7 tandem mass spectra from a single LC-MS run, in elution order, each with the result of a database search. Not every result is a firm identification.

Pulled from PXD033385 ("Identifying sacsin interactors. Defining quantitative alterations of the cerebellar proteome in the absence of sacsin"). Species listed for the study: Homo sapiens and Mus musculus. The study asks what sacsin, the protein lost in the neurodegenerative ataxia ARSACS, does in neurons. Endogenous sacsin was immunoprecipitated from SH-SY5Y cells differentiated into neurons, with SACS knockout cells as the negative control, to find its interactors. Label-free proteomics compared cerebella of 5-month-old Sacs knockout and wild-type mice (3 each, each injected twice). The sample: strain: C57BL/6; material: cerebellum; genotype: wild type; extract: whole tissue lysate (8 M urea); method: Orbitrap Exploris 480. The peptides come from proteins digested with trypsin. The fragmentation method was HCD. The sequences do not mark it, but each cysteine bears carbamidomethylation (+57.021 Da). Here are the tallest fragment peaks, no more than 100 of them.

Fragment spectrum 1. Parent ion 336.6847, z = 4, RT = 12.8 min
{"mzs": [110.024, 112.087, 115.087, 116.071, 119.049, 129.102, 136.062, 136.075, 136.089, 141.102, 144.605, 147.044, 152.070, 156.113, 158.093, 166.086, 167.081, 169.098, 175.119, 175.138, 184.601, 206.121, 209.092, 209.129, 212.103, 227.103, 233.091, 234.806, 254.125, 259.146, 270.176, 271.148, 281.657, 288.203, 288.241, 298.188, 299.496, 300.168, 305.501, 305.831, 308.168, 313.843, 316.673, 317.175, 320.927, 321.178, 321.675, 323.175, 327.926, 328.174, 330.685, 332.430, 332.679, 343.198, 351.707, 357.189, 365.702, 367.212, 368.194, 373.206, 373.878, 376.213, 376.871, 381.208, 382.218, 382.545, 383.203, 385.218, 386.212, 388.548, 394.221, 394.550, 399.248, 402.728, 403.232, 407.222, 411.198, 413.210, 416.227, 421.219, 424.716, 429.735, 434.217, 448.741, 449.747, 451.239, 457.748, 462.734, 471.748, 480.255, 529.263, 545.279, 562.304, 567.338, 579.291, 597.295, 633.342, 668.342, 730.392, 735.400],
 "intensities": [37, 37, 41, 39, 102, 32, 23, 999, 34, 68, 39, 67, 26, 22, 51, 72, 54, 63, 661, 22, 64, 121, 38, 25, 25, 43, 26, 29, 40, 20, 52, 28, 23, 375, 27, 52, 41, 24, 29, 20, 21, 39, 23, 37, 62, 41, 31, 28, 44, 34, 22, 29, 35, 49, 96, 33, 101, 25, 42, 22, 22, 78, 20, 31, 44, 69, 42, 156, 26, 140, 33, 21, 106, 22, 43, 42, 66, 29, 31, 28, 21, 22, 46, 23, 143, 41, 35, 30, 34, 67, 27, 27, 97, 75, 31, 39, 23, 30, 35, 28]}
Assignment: YNRKPAE[Dehydrated]TNLR (60%); or YNRKPAET[Dehydrated]NLR (30%)
The doubt is over which residue is modified.
Fragment assignments for the leading candidate:
136.075,immonium Y
175.119,y1
288.203,y2
385.218,y3-NH3
399.248,NRK internal
365.702,b6++
562.304,b4
141.102,PA-CO internal
169.098,PA internal
158.093,y1-NH3
434.217,b3
383.203,y7-NH3++
321.178,b5-H2O++
144.605,y2++
597.295,y5-NH3
112.087,immonium R-NH3
730.392,b6
332.679,precursor-NH3++++ isotope
471.748,b8++
357.189,b6-NH3++
394.221,y10+++
321.675,b5-NH3++
462.734,b8-H2O++
668.342,y6-NH3
332.430,precursor-NH3++++
421.219,b7++
545.279,b4-NH3
281.657,b4++

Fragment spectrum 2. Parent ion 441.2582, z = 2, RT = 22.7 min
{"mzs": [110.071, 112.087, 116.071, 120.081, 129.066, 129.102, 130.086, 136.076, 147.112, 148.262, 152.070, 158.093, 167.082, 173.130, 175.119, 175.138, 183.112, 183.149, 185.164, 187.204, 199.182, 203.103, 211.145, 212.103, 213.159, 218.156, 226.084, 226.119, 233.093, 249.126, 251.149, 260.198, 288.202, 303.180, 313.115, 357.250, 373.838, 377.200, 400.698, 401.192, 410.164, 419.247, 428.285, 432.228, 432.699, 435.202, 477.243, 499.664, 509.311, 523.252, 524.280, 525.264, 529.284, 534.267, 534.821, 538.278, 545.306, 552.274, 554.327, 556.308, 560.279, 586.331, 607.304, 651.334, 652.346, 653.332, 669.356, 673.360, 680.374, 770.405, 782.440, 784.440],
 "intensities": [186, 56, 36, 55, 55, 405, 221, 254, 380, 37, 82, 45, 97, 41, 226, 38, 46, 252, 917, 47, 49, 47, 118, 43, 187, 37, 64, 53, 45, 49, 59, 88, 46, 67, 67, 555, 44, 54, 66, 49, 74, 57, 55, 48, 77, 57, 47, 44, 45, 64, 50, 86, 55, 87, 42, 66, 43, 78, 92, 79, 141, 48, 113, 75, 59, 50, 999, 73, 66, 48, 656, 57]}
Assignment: VLDS[Dehydrated]GAPIK (80%); or VLD[Dehydrated]SGAPIK (10%)
The doubt is over which residue is modified.
Fragment assignments for the leading candidate:
669.356,y7
185.164,a2
782.440,y8
357.250,y3
129.102,y1-H2O
147.112,y1
183.149,PI-CO internal
130.086,y1-NH3
213.159,b2
211.145,PI internal
554.327,y6
260.198,y2
525.264,b6
313.115,DS[Dehydrated]GA internal
129.066,GA internal
428.285,y4
226.119,GAP internal

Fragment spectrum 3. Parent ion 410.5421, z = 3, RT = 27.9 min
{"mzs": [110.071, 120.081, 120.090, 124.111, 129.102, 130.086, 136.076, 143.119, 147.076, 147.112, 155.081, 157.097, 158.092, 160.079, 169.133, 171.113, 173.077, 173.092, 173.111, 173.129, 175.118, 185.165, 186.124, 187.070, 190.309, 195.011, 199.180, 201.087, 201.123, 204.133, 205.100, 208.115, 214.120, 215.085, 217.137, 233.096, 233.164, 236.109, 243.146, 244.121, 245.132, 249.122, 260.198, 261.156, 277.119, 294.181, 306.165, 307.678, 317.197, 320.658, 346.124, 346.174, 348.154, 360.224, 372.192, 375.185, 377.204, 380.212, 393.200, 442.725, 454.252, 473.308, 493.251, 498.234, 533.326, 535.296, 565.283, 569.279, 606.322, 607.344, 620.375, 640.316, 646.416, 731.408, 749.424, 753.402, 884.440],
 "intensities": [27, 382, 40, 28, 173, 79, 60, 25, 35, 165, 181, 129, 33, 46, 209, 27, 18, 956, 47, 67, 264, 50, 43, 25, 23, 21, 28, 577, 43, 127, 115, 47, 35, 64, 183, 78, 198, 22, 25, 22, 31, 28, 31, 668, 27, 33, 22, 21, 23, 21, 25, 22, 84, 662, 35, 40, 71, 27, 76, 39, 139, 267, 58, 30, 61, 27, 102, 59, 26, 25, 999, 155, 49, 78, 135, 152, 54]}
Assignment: IMTMLADHAAR (90%)
Molecular formula: C51H88N16O15S2
Theoretical neutral mass: 1228.6056 Da
Mass error: -1.0 ppm
Fragment assignments:
175.118,y1
217.137,a2
640.316,y6
753.402,y7
454.252,y4
377.204,y7++
569.279,y5
493.251,y9++
884.440,y8
442.725,y8++
158.092,y1-NH3
245.132,b2
110.071,immonium H
317.197,y3
320.658,y6++

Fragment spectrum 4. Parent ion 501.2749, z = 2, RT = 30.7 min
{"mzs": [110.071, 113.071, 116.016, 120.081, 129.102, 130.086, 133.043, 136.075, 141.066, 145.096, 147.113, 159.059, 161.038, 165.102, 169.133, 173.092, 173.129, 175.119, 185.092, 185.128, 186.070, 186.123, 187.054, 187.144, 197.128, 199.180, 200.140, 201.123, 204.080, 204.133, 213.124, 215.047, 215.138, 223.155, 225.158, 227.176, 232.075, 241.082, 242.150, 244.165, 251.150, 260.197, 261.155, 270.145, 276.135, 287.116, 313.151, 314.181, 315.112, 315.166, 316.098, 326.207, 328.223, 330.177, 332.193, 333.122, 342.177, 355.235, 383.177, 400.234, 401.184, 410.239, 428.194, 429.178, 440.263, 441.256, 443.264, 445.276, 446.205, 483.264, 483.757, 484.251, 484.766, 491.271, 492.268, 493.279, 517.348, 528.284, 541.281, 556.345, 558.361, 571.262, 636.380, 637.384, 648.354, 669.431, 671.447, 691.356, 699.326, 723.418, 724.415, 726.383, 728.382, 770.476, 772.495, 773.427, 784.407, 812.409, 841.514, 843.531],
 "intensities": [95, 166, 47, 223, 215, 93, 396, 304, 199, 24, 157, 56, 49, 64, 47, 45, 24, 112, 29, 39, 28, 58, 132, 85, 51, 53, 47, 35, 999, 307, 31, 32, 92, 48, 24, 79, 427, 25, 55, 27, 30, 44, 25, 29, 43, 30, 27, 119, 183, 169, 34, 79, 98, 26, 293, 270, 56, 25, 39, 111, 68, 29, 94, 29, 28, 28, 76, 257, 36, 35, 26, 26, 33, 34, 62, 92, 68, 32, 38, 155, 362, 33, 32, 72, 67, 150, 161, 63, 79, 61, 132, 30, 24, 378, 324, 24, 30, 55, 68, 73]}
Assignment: CS[Dehydrated]TILLQGK (85%)
Molecular formula: C43H76N12O13S
Theoretical neutral mass: 1000.5376 Da
Mass error: -2.3 ppm
Fragment assignments:
133.043,a1
558.361,y5
772.495,y7
204.133,y2
332.193,y3
445.276,y4
129.102,y1-H2O
315.166,y3-NH3
671.447,y6
147.113,y1
314.181,y3-H2O
328.223,TIL internal
130.086,y1-NH3
841.514,y8
492.268,precursor-H2O++
186.123,y2-H2O
355.235,LLQ internal

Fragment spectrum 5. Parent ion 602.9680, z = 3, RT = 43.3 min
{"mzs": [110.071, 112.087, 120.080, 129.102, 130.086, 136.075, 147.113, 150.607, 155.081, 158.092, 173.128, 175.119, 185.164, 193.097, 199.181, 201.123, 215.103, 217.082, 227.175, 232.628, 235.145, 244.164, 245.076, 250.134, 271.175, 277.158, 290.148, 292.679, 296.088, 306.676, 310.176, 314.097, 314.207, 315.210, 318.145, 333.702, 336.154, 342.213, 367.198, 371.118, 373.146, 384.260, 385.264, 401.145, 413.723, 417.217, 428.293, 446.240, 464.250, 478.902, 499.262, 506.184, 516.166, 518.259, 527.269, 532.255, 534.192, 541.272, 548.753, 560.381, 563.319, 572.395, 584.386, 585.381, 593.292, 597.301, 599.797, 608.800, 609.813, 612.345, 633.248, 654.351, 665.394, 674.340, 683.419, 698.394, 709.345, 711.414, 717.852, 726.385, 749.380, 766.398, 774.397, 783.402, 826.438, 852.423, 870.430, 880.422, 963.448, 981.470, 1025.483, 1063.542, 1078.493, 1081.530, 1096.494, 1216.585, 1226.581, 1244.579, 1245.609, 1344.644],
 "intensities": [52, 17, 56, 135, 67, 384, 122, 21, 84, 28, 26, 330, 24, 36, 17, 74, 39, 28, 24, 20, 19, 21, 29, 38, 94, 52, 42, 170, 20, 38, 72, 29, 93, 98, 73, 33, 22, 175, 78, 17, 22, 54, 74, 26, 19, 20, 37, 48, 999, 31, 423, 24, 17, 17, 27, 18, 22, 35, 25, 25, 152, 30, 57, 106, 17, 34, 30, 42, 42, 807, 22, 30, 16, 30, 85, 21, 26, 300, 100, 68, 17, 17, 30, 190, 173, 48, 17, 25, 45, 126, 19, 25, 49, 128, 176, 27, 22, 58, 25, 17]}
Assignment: AGRVDLVDE[Dehydrated]SGYVPGYK (50%); or AGRVDLVDES[Dehydrated]GYVPGYK (40%)
The doubt is over which residue is modified.
Fragment assignments for the leading candidate:
464.250,y4
612.345,b6
499.262,b5
136.075,immonium Y
711.414,b7
783.402,y7
1096.494,y10
826.438,b8
563.319,y5
129.102,y1-H2O
1081.530,b11
981.470,y9
147.113,y1
683.419,a7
155.081,PG internal
367.198,y3
318.145,PGY internal
310.176,y2
726.385,y6
130.086,y1-NH3
1244.579,b12
1078.493,y10-H2O
446.240,y4-H2O
852.423,y8-H2O
963.448,y9-H2O
215.103,VD internal
250.134,b5++
306.676,b6++
541.272,b11++
597.301,precursor-NH3+++
314.097,DE[Dehydrated]S internal
709.345,y6-NH3
548.753,y10++
1226.581,b12-H2O
296.088,DE[Dehydrated]S-H2O internal
232.628,y4++
413.723,b8++
532.255,b11-H2O++
870.430,y8
371.118,DE[Dehydrated]SG internal
112.087,immonium R-NH3

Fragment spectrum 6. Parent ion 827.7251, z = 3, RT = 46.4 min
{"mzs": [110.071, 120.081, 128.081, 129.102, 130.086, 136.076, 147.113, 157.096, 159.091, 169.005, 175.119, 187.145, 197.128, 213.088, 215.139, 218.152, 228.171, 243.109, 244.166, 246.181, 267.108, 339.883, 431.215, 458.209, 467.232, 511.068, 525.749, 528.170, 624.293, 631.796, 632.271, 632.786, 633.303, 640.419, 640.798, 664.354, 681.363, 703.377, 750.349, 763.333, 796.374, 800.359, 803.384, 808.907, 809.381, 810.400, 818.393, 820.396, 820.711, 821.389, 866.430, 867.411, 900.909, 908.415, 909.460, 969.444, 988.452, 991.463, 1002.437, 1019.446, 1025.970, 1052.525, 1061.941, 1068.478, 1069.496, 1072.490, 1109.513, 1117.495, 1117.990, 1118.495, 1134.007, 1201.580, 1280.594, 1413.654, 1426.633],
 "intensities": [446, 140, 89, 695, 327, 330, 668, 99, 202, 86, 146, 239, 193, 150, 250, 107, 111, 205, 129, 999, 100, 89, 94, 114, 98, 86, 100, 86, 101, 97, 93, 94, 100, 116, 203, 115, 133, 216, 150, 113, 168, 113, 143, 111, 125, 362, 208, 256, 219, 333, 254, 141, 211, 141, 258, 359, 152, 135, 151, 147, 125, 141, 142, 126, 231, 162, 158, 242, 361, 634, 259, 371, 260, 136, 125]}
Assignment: LTESLHEVYEP[Oxidation]DWYGREDVK (45%); or LTESLHEVYEPDW[Oxidation]YGREDVK (25%)
The doubt is over which residue is modified.
Fragment assignments for the leading candidate:
246.181,y2
129.102,y1-H2O
147.113,y1
1118.495,b18++
110.071,immonium H
1201.580,b10
810.400,b7
969.444,y15++
136.076,immonium Y
130.086,y1-NH3
1280.594,y10
1134.007,y18++
909.460,b8
866.430,y7
215.139,b2
187.145,a2
1069.496,y17++
703.377,y6
900.909,y14++
640.798,y10++
159.091,immonium W
197.128,b2-H2O
1052.525,y8
681.363,b6
1025.970,y16++
228.171,y2-H2O
267.108,HE internal
631.796,y10-H2O++
431.215,b4

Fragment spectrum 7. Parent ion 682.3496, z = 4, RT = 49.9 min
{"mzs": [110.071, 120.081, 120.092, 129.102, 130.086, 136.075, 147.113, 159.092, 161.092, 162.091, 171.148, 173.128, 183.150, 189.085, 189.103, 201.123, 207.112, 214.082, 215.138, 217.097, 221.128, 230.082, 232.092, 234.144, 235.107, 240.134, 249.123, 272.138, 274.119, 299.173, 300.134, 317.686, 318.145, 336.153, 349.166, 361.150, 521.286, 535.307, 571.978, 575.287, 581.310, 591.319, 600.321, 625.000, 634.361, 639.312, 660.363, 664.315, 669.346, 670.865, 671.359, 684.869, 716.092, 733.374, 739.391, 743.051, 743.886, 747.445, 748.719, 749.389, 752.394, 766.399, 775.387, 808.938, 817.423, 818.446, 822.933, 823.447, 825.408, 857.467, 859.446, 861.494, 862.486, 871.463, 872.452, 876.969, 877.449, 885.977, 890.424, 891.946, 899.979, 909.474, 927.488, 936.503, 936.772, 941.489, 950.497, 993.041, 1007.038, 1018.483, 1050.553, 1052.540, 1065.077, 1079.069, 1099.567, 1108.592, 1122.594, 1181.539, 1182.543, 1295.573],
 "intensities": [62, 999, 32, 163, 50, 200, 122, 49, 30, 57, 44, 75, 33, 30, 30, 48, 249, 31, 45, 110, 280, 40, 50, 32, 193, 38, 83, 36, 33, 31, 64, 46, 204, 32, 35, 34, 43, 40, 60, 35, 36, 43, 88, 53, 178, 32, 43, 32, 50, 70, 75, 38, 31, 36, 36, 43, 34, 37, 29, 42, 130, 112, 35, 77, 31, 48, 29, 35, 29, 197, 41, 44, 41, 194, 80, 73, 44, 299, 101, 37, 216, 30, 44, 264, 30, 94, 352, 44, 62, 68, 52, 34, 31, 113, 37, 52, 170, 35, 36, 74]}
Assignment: unknown